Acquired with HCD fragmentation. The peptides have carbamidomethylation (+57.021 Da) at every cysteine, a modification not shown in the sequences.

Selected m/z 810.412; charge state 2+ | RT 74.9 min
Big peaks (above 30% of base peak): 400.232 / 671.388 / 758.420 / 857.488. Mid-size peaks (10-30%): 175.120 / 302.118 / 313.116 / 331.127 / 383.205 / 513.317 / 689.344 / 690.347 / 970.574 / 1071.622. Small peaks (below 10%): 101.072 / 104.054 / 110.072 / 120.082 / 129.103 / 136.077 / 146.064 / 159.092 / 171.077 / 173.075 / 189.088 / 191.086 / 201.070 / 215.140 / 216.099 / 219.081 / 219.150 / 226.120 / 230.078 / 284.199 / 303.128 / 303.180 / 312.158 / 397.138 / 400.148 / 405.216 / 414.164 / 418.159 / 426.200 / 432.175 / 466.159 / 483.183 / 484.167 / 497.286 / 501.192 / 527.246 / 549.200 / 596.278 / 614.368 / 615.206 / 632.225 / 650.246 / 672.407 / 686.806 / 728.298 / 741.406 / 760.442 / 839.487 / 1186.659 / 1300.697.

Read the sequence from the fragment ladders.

For the precursor at m/z 810.412 in charge state 2+, the neutral mass is 1618.809 Da.

y series, C-terminal residue first, counted from water plus a proton (19.018):
y1 175.120: +156.102 = R
y2 303.180: +128.060 = Q
y3 400.232: +97.052 = P
y4 513.317: +113.085 = L/I
y5 614.368: +101.051 = T
y6 671.388: +57.020 = G
y7 758.420: +87.032 = S
y8 857.488: +99.068 = V
y9 970.574: +113.086 = L/I
y10 1071.622: +101.048 = T
y11 1186.659: +115.037 = D
y12 1300.697: +114.038 = N
Remainder from the last y ion to MH+: 319.12 = residues left unassigned

For the b series, read from the N-terminus and start from a proton (1.007):
b2 219.081: +218.074 = a mass that would fit A + M(+15.99), or M + S
b(n) 549.200: +330.119 = residues left unassigned
b(n) 650.246: +101.046 = T

The complement of y 1300.697 lies 101.05 from b 219.081: T

So far the sequence reads <218.074>TNDTLVSGTLPQR, with masses in place of the unread parts. Each L may be isoleucine.

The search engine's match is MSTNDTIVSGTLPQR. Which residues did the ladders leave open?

- MS: calculated 218.073, observed 218.074
The peptide's calculated mass is 1618.798 Da.

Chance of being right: 99%
Interpreted peaks: 101.072 immonium Q; 104.054 immonium M; 171.077 internal ST-H2O; 175.120 y1; 189.088 internal ST; 191.086 a2; 201.070 b2-H2O; 215.140 internal TI; 216.099 internal TN; 219.081 b2; 226.120 internal PQ; 230.078 internal ND; 302.118 b3-H2O; 303.180 y2; 313.116 internal TND-H2O; 331.127 internal TND; 383.205 y3-NH3; 400.232 y3; 418.159 internal STND; 432.175 internal TNDT; 513.317 y4; 549.200 b5; 614.368 y5; 650.246 b6; 671.388 y6; 758.420 y7; 857.488 y8; 970.574 y9; 1071.622 y10; 1186.659 y11; 1300.697 y12